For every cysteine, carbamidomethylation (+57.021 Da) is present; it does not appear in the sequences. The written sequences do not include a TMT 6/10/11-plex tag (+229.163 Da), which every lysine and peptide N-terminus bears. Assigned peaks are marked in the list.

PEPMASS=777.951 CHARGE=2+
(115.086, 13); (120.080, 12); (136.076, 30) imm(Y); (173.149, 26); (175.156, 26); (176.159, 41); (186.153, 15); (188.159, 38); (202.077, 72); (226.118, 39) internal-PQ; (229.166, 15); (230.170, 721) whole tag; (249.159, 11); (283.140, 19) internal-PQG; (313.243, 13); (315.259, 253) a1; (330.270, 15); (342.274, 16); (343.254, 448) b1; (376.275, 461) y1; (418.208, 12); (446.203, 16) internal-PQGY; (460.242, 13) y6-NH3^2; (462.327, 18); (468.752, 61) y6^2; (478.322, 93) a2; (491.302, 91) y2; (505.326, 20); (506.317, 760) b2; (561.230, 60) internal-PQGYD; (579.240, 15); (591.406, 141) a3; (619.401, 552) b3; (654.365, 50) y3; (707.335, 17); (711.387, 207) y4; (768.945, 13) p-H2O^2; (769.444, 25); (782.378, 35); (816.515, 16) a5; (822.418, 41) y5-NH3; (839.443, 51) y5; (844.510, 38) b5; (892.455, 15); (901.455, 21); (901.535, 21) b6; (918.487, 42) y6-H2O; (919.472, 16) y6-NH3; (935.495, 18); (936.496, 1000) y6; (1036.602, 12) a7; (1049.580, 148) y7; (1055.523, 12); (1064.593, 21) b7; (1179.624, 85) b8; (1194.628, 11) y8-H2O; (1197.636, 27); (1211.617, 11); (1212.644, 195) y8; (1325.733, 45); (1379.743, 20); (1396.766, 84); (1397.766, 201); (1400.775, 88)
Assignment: IYLPQGYDK (0.99)
Chemical formula: C68[13C]8H117N13[15N]2O19
Monoisotopic mass: 1553.8859 Da
Share of listed intensity explained: 85%
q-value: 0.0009
Measured neutral mass: 1553.887 Da
Cleavage: one end was not made by the enzyme
Order taken from the database: none

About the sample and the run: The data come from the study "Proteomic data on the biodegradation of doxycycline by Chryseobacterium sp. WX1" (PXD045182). Species: Chryseobacterium sp. P567. Recorded for this sample: strain: WX1; material: cells; time: 24 h; medium: doxycycline degradation medium. The enzyme used for digestion was trypsin. Instrument = Orbitrap Exploris 480; fragmentation = HCD.